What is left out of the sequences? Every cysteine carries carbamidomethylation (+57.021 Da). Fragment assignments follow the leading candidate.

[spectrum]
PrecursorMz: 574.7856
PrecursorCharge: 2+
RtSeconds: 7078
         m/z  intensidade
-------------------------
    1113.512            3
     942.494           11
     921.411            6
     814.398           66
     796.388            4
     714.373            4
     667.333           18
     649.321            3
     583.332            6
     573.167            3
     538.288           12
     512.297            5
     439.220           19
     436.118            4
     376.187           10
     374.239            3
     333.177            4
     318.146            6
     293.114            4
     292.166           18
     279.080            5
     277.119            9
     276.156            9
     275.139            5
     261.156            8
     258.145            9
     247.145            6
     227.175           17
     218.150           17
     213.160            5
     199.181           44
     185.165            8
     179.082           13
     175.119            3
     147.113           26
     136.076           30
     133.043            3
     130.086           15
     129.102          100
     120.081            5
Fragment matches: 147.113 is y1 +K, 276.156 is y2 +E, 439.220 is y3 +Y, 538.288 is y4 +V, 667.333 is y5 +E, 814.398 is y6 +F, 942.494 is y7 +K, 129.102 is y1-18, 130.086 is y1-17, 258.145 is y2-18, 649.321 is y5-18, 796.388 is y6-18, 318.146 is b2-17, 179.082 is a1, 277.119 is FE internal, 293.114 is YE internal, 376.187 is FEV internal, 120.081 is F immonium, 136.076 is Y immonium
Peptide: [+43.0058]-YKFEVYEK [99%]
Elemental formula: C55H77N11O16
Intensity explained: 67%
Bond coverage: 7 of 7
Protein's organism: Homo sapiens
Neutral mass: 1147.557 Da
Order not fixed by the main ion series: none

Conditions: Sample origin: Homo sapiens. Cleavage enzyme: trypsin. The method of fragmentation was HCD.